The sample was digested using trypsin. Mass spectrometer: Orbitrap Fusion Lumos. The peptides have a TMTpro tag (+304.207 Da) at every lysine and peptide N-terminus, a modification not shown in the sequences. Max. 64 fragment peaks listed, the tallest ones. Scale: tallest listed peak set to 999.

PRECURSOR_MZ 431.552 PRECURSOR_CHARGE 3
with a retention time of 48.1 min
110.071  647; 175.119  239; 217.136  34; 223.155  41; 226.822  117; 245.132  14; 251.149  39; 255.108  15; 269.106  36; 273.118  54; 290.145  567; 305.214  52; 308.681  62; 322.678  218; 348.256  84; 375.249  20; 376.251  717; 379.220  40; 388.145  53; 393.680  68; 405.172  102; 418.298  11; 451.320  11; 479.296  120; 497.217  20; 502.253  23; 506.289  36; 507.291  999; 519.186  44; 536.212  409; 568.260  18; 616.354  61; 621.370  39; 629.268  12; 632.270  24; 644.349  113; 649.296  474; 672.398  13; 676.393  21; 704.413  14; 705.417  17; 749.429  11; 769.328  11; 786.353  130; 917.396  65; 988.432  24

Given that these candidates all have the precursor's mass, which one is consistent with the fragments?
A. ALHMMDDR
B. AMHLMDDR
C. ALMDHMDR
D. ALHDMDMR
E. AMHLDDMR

Candidate B: AMHLMDDR.

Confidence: almost certain, 99%
Fragment assignments: 175.119 = y1; 290.145 = y2; 405.172 = y3; 536.212 = y4; 649.296 = y5; 786.353 = y6; 393.680 = y6 2+; 917.396 = y7; 376.251 = b1; 507.291 = b2; 644.349 = b3; 322.678 = b3 2+; 379.220 = b4 2+; 502.253 = b6 2+; 273.118 = y2-NH3; 388.145 = y3-NH3; 519.186 = y4-NH3; 632.270 = y5-NH3; 769.328 = y6-NH3; 348.256 = a1; 479.296 = a2; 616.354 = a3; 217.136 = internal LM-CO; 223.155 = internal HL-CO; 245.132 = internal LM; 251.149 = internal HL; 269.106 = internal MH; 497.217 = internal HLMD; 110.071 = imm(H); 305.214 = intact tag